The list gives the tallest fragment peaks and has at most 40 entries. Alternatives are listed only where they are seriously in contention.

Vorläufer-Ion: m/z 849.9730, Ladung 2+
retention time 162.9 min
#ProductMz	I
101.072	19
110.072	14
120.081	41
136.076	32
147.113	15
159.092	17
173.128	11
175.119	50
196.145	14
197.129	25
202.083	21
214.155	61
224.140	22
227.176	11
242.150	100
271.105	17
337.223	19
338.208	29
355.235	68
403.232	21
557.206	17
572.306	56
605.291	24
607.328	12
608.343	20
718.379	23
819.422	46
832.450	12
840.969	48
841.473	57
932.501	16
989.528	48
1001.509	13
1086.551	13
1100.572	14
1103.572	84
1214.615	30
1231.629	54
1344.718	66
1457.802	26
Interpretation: QLILQNGLTLSDLDR (99%)
Modified residues: none; Error: +0.1 ppm; Intensity explained: 73%; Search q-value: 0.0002; Order not fixed by the main ion series: Q1-L2, S11-D12, L13-D14
Annotation:
* 101.072 = a1+
* 175.119 = y1+
* 214.155 = a2+
* 224.140 = b2-H2O+
* 227.176 = int LI
* 242.150 = b2+
* 337.223 = b3-H2O+
* 338.208 = b3-NH3+
* 355.235 = b3+
* 403.232 = y3+
* 605.291 = y5+
* 718.379 = y6+
* 819.422 = y7+
* 840.969 = prec-H2O++
* 841.473 = prec-H2O++ M+1
* 932.501 = y8+
* 989.528 = y9+
* 1086.551 = y10-NH3+
* 1103.572 = y10+
* 1214.615 = y11-NH3+
* 1231.629 = y11+
* 1344.718 = y12+
* 1457.802 = y13+

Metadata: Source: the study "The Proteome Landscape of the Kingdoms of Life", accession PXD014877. The sample: organism: Gallus gallus; fraction: high-pH fraction 7. Proteolysis: trypsin. Instrument and fragmentation method: Q Exactive, HCD.